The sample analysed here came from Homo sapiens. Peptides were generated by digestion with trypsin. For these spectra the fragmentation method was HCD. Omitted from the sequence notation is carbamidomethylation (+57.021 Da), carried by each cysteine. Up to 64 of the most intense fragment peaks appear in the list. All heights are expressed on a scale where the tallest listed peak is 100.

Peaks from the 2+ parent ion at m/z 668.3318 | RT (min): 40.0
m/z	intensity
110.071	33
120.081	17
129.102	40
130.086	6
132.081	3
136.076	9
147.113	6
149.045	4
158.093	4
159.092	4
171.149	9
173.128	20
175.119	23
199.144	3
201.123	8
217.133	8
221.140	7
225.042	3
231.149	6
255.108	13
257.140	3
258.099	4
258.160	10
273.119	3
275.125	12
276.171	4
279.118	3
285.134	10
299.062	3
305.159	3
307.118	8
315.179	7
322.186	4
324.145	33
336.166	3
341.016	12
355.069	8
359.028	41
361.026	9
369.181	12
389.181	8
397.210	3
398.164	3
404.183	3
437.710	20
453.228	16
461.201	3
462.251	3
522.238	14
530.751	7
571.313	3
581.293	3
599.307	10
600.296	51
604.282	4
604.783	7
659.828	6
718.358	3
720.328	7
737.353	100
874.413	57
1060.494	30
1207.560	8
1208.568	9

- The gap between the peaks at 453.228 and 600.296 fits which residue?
  The difference is 147.068, which corresponds to phenylalanine (F), residue mass 147.068.

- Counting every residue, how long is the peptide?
  Residues: 9.

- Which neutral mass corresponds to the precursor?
  Computed: 1334.649 Da. Method: (m/z − 1.00728) × 2.

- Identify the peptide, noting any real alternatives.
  {"KFWHHFMFR": 0.99}

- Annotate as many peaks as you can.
  110.071 is H immonium | 120.081 is F immonium | 158.093 is y1-NH3 | 159.092 is W immonium | 175.119 is y1 | 257.140 is internal-HF-CO | 258.160 is b2-H2O | 275.125 is internal-HH | 276.171 is b2 | 279.118 is internal-FM | 285.134 is internal-HF | 305.159 is y2-NH3 | 322.186 is y2 | 324.145 is internal-WH | 369.181 is y5^2+ | 437.710 is y6^2+ | 453.228 is y3 | 461.201 is internal-WHH | 462.251 is b3 | 522.238 is y7-NH3^2+ | 530.751 is y7^2+ | 571.313 is a4 | 581.293 is b4-H2O | 599.307 is b4 | 600.296 is y4 | 604.282 is y8^2+ | 718.358 is b5-H2O | 720.328 is y5-NH3 | 737.353 is y5 | 874.413 is y6 | 1060.494 is y7 | 1207.560 is y8 | 1208.568 is y8 isotope

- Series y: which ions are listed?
  y1, y2, y3, y4, y5, y6, y7 and y8.

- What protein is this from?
  Cerberus (CER1, O95813), residues 132 to 140.